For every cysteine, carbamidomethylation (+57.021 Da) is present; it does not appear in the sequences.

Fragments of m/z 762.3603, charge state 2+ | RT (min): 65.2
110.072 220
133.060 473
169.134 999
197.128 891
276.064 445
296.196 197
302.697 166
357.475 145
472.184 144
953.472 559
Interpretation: DCPVVPIETAAHAGS
Assignment confidence: 60%
Fragment annotation: 953.472 is y10, 276.064 is b2, 472.184 is b4, 296.196 is int PVV, 110.072 is imm(H)

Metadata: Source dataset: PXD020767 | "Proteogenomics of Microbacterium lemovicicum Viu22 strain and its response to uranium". Sample source (organism): Microbacterium sp. LEw-1055. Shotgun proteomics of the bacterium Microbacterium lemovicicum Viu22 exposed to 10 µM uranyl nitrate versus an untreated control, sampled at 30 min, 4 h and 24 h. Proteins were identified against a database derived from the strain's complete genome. The sample: strain: Viu22. Proteins were cut into peptides with trypsin. Spectra were acquired on Q Exactive HF.